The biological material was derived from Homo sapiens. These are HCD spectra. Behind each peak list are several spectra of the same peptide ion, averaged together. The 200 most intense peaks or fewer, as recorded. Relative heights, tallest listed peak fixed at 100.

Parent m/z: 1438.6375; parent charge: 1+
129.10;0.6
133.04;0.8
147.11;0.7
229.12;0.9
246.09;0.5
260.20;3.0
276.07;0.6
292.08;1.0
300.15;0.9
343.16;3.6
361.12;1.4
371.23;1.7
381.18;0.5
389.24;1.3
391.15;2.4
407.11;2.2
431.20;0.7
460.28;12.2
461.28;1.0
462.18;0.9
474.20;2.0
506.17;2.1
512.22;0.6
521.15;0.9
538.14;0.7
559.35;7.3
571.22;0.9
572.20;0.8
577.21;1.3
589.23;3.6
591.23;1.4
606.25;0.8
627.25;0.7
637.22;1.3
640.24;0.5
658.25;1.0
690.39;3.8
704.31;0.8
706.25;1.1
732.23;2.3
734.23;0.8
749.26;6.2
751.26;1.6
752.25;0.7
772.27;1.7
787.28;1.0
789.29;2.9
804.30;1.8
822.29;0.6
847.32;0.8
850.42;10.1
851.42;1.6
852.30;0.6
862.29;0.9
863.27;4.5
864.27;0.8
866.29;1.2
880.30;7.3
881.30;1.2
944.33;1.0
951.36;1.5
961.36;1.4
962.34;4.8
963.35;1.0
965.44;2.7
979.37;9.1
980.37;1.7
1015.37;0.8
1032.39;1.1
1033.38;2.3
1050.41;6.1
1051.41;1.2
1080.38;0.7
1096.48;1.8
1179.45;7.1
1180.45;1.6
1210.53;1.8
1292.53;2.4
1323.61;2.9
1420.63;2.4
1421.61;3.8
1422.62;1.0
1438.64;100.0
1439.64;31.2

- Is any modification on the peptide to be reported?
  Affirmative: carbamidomethylation on C6.

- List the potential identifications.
  DLNMDC[+57.0215]MVAEIK (prob. 0.99)

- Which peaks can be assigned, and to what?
  precursor at 1438.64, precursor isotope at 1439.64, y4 at 460.28, y7 at 850.42, b8 at 979.37, b7 at 880.30, y5 at 559.35, b10 at 1179.45, b6 at 749.26, b9 at 1050.41, b8-NH3 at 962.34, b7-NH3 at 863.27, y6 at 690.39, precursor-NH3 at 1421.61, b5 at 589.23, b3 at 343.16, y2 at 260.20, y11 at 1323.61, y8 at 965.44, precursor-H2O at 1420.63, b11 at 1292.53, internal C[+57.0215]MV at 391.15, b9-NH3 at 1033.38, b6-NH3 at 732.23, internal MDC[+57.0215] at 407.11, internal DC[+57.0215]MV at 506.17, b4 at 474.20, y10 at 1210.53, y9 at 1096.48, b8 isotope at 980.37, y3-H2O at 371.23, y7 isotope at 851.42, b10 isotope at 1180.45, internal NMD at 361.12, b8-H2O at 961.36, y3 at 389.24, b7 isotope at 881.30, b9 isotope at 1051.41, b9-H2O at 1032.39, precursor-NH3 isotope at 1422.62, internal C[+57.0215]M at 292.08, y4 isotope at 461.28, b8-NH3 isotope at 963.35, internal NMDC[+57.0215] at 521.15, internal VAE at 300.15, b7-H2O at 862.29, b2 at 229.12, internal C[+57.0215]MVA at 462.18, b7-NH3 isotope at 864.27, imm. C(cam) at 133.04, y1 at 147.11, internal MDC[+57.0215]M at 538.14, internal MVAE at 431.20, internal DC[+57.0215] at 276.07, y1-H2O at 129.10, a7 at 852.30, internal NM at 246.09

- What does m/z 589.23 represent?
  Ion: b5. m/z: 589.23. Corresponds to the first 5 residues (DLNMD), charge 1+.

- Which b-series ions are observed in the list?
  b2, b3, b4, b5, b6, b7, b8, b9, b10 and b11.